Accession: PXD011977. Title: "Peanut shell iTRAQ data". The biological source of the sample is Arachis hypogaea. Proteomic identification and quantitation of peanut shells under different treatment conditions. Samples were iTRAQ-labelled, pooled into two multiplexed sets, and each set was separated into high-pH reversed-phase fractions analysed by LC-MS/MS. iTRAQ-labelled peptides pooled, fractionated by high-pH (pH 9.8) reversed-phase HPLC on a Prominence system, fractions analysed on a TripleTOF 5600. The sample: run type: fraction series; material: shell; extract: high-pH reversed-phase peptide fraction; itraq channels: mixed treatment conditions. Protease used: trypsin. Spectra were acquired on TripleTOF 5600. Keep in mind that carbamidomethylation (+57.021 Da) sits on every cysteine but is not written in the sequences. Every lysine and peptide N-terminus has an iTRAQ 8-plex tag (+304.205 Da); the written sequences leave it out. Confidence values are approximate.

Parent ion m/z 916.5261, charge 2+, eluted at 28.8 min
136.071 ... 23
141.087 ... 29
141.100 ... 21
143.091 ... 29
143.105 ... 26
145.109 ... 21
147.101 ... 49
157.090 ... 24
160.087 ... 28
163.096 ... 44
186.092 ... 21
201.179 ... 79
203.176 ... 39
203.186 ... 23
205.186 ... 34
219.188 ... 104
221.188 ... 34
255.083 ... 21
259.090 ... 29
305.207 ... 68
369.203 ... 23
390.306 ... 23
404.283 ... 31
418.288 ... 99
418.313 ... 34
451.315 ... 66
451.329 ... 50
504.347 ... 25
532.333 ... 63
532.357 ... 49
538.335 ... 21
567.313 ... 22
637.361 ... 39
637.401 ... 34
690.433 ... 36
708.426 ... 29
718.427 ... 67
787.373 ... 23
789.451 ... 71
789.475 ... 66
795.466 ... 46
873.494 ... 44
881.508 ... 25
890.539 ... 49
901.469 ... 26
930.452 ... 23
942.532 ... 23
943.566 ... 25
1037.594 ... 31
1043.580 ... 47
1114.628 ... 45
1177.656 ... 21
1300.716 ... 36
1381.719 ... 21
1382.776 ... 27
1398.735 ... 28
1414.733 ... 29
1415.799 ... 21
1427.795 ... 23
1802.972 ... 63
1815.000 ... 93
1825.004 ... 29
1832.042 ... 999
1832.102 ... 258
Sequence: LNWATFSAGEK
Assignment confidence: 0.99
PTMs: only the fixed ones
Mass error: +15.7 ppm
Share of listed intensity explained: 48%
Matched peaks: 451.315 y1, 637.401 y3, 708.426 y4, 795.466 y5, 942.532 y6, 1043.580 y7, 1114.628 y8, 1300.716 y9, 1414.733 y10, 532.333 b2, 718.427 b3, 789.451 b4, 1037.594 b6, 1381.719 b10, 873.494 b5-17, 1177.656 b8-18, 390.306 a1, 504.347 a2, 690.433 a3, 1832.042 parent